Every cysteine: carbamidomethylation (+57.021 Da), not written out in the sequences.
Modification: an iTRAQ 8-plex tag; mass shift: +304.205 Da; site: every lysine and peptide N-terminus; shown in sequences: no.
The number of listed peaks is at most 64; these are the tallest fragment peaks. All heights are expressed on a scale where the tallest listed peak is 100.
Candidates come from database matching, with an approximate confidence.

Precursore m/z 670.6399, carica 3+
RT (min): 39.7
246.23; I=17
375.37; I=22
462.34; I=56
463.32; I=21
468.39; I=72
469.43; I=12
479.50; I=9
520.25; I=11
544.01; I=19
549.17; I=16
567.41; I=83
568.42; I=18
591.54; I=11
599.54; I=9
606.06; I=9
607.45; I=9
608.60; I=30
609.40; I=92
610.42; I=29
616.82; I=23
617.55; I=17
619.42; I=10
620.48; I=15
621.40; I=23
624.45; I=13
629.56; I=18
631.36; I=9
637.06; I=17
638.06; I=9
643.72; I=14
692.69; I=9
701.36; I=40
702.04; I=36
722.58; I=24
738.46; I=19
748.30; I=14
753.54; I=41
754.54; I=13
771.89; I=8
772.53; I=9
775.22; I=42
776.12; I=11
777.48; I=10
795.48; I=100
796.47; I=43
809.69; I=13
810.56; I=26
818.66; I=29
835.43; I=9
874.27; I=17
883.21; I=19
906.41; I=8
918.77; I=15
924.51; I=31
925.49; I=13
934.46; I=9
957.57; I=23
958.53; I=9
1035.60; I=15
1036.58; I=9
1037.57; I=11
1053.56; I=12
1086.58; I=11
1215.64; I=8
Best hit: YVGEGM(+15.99)EEGEFSEAR (firm)
Molecular formula: C78[13C]7H128N21[15N]O32S; Calculated mass: 2008.8991 Da; Share of listed intensity explained: 77%; Bonds covered: 14 of 14; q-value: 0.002; Order not fixed by the main ion series: none
Fragment ions:
795.48,y7
609.40,y5
567.41,b2
468.39,b1
462.34,y4
796.47,y7 13C
775.22,b11(2+)
753.54,b4
701.36,b10(2+)
924.51,y8
608.60,b8(2+)
610.42,y5 13C
818.66,b12(2+)
810.56,b5
722.58,y13(2+)
957.57,b6
375.37,y3
463.32,y4 13C
883.21,b13(2+)
738.46,y6
544.01,b7(2+)
568.42,b2 13C
629.56,y11(2+)
246.23,y2
637.06,b9(2+)
918.77,b14(2+)
620.48,y11-H2O(2+)
809.69,b12-H2O(2+)
624.45,b3
925.49,y8 13C
754.54,b4 13C
1053.56,y9
469.43,b1 13C
1086.58,b7
777.48,y7-H2O
958.53,b6 13C
599.54,b8-H2O(2+)
1215.64,b8
906.41,y8-H2O
771.89,y14(2+)

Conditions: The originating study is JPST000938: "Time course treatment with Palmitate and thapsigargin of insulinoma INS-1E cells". The material is from Rattus rattus. Protein digestion was performed with trypsin. Precursors were fragmented using CID; instrument: LTQ Orbitrap Velos. Fragment m/z values are accurate only to about 0.5.